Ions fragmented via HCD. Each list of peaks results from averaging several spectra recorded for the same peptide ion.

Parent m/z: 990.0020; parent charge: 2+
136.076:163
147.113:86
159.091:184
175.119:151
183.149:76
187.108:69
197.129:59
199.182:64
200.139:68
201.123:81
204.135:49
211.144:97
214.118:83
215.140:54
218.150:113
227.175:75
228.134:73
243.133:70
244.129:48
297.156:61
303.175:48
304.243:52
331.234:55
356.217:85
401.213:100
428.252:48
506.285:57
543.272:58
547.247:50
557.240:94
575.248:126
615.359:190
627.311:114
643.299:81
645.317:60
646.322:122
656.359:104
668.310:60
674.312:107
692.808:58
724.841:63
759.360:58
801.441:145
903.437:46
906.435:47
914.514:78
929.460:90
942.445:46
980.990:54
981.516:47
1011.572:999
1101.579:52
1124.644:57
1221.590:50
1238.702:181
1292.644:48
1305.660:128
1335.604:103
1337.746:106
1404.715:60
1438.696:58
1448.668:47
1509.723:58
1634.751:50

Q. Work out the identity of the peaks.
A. imm Y = 136.076; y12-H2O = 1305.660; b6 = 656.359; b12 = 1335.604; b9 = 929.460; y2-H2O = 228.134; b13^2 = 724.841; b3-H2O = 297.156; b12^2 = 668.310; b14-H2O^2 = 759.360; b5 = 543.272; precursor-H2O^2 = 980.990; b15 = 1634.751; b11 = 1221.590; b4 = 428.252; b2 = 244.129; precursor-NH3^2 = 981.516; b13 = 1448.668

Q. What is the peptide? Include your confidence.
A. {"KDALDIASDYENISVVNI": "99%"}

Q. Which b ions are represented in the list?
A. b2, b4, b5, b6, b9, b11, b12, b13 and b15.

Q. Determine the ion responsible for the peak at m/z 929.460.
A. m/z 929.460, ion b9, the first 9 residues (KDALDIASD), charge 1+.

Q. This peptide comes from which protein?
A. Beta-1,6-galactofuranosyltransferase WbbI (wbbI, P37749), residues 20 to 37.